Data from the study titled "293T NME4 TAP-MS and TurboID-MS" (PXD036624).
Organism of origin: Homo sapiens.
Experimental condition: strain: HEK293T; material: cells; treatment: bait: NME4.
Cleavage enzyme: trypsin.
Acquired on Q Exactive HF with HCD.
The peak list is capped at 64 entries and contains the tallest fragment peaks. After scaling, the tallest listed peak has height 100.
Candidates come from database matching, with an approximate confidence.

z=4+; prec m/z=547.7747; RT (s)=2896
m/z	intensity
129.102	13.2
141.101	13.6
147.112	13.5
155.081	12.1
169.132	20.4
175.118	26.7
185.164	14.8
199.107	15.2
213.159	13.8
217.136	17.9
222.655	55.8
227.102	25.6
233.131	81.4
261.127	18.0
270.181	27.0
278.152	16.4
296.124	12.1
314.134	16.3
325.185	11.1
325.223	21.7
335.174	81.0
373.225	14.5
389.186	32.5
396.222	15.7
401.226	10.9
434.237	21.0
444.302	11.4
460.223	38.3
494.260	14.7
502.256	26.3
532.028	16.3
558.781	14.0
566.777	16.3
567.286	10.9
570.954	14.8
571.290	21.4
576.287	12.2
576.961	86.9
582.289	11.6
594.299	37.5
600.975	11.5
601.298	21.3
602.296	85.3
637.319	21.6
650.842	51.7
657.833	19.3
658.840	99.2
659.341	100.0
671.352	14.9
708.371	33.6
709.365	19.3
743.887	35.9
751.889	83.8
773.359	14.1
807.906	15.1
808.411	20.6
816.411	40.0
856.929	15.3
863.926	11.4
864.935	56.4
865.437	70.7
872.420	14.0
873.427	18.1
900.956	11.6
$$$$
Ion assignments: {"175.12": "y1", "185.16": "internal VL-28", "199.11": "internal PE-28", "213.16": "internal VL", "222.66": "y3^2", "227.10": "internal PE", "233.13": "a2", "261.13": "b2", "296.12": "internal PES-18", "314.13": "internal PES", "325.19": "b3-64", "335.17": "y7^3", "389.19": "b3", "396.22": "b4-64", "444.30": "y3", "460.22": "b4", "502.26": "y7^2", "566.78": "y8^2", "576.96": "y14^3", "602.30": "y9^2", "658.84": "y10^2", "659.34": "y10^2 13C", "708.37": "y11^2", "751.89": "y12^2", "816.41": "y13^2", "864.94": "y14^2", "865.44": "y14^2 13C", "872.42": "b8"}
Match: M(+15.99)LQAPESVLAEH(+15.99)YQDLRR [65%]; alternatively anything else [35%]
Measured neutral mass: 2187.070 Da